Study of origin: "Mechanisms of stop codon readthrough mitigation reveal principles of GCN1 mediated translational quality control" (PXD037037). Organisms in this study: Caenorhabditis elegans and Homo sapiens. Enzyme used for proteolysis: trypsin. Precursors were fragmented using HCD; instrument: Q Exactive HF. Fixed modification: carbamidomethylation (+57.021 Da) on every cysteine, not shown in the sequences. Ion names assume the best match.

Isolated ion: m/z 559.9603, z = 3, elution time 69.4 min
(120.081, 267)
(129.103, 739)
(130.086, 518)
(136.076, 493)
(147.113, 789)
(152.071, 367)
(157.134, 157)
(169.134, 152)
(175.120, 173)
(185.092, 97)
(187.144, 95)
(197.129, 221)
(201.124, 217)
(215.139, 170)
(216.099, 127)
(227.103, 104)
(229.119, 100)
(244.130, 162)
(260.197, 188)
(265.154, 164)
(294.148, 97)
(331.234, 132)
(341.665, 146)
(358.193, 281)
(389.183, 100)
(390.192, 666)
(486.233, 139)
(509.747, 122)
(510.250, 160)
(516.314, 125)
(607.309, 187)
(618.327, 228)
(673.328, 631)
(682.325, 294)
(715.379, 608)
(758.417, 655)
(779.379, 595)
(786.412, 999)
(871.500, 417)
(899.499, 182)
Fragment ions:
  147.11 y1 +K
  294.15 y2 +M[Oxidation]
  682.33 y5 +PYQ
  341.67 y5++
  779.38 y6 +P
  390.19 y6++
  673.33 b7
  786.41 b8 +L
  899.50 b9 +I
  129.10 y1-H2O
  130.09 y1-NH3
  618.33 y5-CH4SO
  715.38 y6-CH4SO
  358.19 y6-CH4SO++
  758.42 a8
  871.50 a9
  389.18 internal PYQ
  486.23 internal PPYQ
  136.08 Y immonium
Best candidate: ARAETSGLIPPYQM[Oxidation]K
How sure: 0.90
Modified residues: oxidation on M14
Mass error: +2.1 ppm
Intensity explained: 71%
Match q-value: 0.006
Species: Caenorhabditis elegans